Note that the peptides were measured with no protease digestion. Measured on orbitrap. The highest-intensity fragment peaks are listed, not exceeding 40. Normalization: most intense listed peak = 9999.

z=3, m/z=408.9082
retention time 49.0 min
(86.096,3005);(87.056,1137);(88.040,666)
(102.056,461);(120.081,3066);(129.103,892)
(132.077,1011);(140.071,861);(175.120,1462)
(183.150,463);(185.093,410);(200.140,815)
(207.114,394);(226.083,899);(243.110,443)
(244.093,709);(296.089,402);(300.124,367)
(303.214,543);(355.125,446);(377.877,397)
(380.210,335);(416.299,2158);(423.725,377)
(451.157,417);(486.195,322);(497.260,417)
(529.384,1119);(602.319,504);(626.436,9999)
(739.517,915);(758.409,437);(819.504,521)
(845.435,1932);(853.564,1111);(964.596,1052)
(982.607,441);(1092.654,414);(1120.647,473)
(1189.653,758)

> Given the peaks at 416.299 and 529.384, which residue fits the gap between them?
Observed 113.085, residue mass 113.084, matched to leucine or isoleucine (L/I).

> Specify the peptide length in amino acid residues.
Residues: 10.

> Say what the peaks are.
175.120 -> y1 | 303.214 -> y2 | 416.299 -> y3 | 529.384 -> y4 | 626.436 -> y5 | 739.517 -> y6 | 853.564 -> y7 | 982.607 -> y8 | 243.110 -> b2 | 486.195 -> b4 | 200.140 -> y3-NH3++ | 964.596 -> y8-H2O | 1092.654 -> y9-H2O | 226.083 -> b2-NH3 | 355.125 -> b3-NH3 | 87.056 -> a1 | 244.093 -> int EN | 86.096 -> Imm-L/I | 102.056 -> Imm-E

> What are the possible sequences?
NQENLPILKR
Estimated probability: 0.99

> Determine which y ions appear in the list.
y1, y2, y3, y4, y5, y6, y7 and y8.

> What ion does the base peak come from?
Peak at m/z 626.436, assigned y5: the last 5 residues (PILKR), charge 1+.

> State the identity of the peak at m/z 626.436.
The signal at m/z 626.436 corresponds to y5, namely the last 5 residues (PILKR), charge 1+.

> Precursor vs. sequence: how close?
The theoretical value, m/z 408.9068, yields a relative error of +3.4 ppm.